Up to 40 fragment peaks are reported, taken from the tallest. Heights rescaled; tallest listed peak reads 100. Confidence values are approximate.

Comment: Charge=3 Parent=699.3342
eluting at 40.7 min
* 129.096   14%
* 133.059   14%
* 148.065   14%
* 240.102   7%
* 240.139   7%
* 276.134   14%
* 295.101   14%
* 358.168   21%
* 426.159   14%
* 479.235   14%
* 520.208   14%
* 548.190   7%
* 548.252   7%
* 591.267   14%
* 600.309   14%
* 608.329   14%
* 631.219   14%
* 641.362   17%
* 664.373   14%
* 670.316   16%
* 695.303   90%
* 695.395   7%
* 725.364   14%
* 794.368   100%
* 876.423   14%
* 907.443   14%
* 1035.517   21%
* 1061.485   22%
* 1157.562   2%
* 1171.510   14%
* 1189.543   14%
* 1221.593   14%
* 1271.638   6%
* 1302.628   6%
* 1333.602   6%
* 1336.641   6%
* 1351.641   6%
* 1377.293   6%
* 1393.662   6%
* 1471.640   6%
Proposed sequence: GAFDELLEADQLVSEMSNK - 90%
Chemical formula: C89H142N22O34S
Calculated monoisotopic mass: 2094.9780 Da
Precursor error: +1.3 ppm
Cleavages seen: 8 of 18
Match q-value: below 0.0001
Neutral mass: 2094.981 Da
Stretches of unproven order: G1-F3, D4-E5, L6-E8, A9-D10, S14-E15, M16-K19
Explained peaks:
* 129.096   14% [unassigned]
* 133.059   14% [unassigned]
* 148.065   14% [unassigned]
* 240.102   7% [unassigned]
* 240.139   7% [unassigned]
* 276.134   14% [b3]
* 295.101   14% [unassigned]
* 358.168   21% [unassigned]
* 426.159   14% [unassigned]
* 479.235   14% [y4]
* 520.208   14% [b5]
* 548.190   7% [unassigned]
* 548.252   7% [unassigned]
* 591.267   14% [unassigned]
* 600.309   14% [unassigned]
* 608.329   14% [unassigned]
* 631.219   14% [unassigned]
* 641.362   17% [unassigned]
* 664.373   14% [unassigned]
* 670.316   16% [unassigned]
* 695.303   90% [y6]
* 695.395   7% [unassigned]
* 725.364   14% [unassigned]
* 794.368   100% [y7]
* 876.423   14% [unassigned]
* 907.443   14% [y8]
* 1035.517   21% [y9]
* 1061.485   22% [b10]
* 1157.562   2% [unassigned]
* 1171.510   14% [b11-H2O]
* 1189.543   14% [b11]
* 1221.593   14% [y11]
* 1271.638   6% [unassigned]
* 1302.628   6% [b12]
* 1333.602   6% [y12-NH3]
* 1336.641   6% [unassigned]
* 1351.641   6% [unassigned]
* 1377.293   6% [unassigned]
* 1393.662   6% [unassigned]
* 1471.640   6% [unassigned]

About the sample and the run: Experimental condition: organism: Schwanniomyces etchellsii; strain: CECT 11406; material: yeast cells. enzyme=trypsin. Recorded on TripleTOF 6600+.